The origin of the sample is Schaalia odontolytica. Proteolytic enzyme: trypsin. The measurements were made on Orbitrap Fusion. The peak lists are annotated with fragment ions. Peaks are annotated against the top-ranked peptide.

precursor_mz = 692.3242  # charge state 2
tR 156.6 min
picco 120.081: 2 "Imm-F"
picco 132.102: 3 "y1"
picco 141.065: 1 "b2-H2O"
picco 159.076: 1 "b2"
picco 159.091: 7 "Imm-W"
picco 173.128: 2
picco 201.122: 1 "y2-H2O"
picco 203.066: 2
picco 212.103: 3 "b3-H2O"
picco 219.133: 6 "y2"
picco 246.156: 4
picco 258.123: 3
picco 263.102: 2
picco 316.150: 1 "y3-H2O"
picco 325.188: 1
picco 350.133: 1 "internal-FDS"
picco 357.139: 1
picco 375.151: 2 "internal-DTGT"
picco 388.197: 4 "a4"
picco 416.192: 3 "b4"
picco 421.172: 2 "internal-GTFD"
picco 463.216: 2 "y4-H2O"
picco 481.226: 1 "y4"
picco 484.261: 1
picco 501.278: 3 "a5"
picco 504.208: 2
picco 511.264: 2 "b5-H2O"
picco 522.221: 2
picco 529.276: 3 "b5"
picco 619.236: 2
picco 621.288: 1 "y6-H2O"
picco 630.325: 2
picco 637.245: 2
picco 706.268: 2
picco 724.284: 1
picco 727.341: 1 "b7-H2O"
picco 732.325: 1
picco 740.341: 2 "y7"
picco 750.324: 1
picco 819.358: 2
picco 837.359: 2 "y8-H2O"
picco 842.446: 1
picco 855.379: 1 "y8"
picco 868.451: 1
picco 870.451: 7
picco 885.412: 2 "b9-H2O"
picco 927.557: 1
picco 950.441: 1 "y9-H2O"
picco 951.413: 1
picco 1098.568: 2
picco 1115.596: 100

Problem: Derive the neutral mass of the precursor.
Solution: By the relation M = (m/z − 1.00728) × 2, M is 1382.634 Da.

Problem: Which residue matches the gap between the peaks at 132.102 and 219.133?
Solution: Difference 87.031, in line with serine (S) (residue mass 87.032).

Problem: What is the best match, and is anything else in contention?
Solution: GTAWLDTGTFDSL
Reliability: 99%

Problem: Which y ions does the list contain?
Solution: y1, y2, y4, y7 and y8.

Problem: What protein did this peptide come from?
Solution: Glucose-1-phosphate thymidylyltransferase (rfbA, A0A0V8RXX1), residues 217 to 229; the same sequence is also encoded elsewhere (other genes: 1).

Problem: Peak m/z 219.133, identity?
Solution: At m/z 219.133: y2, corresponding to the last 2 residues (SL), charge 1+.

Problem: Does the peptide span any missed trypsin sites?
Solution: It has none.